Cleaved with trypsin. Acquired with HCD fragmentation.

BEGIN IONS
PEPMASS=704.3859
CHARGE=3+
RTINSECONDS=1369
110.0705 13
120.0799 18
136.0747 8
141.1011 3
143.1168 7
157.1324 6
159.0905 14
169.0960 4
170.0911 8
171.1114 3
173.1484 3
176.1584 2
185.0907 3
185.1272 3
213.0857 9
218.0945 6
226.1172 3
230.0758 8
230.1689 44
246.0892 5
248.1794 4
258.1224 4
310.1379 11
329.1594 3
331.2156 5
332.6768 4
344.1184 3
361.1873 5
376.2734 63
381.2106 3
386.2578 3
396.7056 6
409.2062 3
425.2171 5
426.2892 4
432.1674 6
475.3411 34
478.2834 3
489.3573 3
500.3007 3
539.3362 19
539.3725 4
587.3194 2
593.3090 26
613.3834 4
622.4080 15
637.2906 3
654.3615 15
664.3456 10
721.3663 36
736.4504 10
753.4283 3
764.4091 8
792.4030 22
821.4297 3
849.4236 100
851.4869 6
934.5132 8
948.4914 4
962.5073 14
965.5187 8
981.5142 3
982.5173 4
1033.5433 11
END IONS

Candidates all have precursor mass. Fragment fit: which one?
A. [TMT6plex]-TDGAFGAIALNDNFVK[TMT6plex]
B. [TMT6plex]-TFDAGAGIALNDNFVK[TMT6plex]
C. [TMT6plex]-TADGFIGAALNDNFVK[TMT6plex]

Result: B, [TMT6plex]-TFDAGAGIALNDNFVK[TMT6plex].

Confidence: 0.99
Marked peaks:
- immonium F, 120.08
- GI-CO internal, 143.12
- IA-CO internal, 157.13
- GI internal, 171.11
- IA internal, 185.13
- ND internal, 230.08
- whole tag, 230.17
- b1, 331.22
- NDN internal, 344.12
- NFV internal, 361.19
- y1, 376.27
- y2, 475.34
- b2, 478.28
- b3, 593.31
- y3, 622.41
- b4, 664.35
- b5, 721.37
- y4, 736.45
- a6, 764.41
- b6, 792.40
- a7, 821.43
- b7, 849.42
- a8, 934.51
- y6-NH3, 948.49
- b8, 962.51
- y6, 965.52
- b9, 1033.54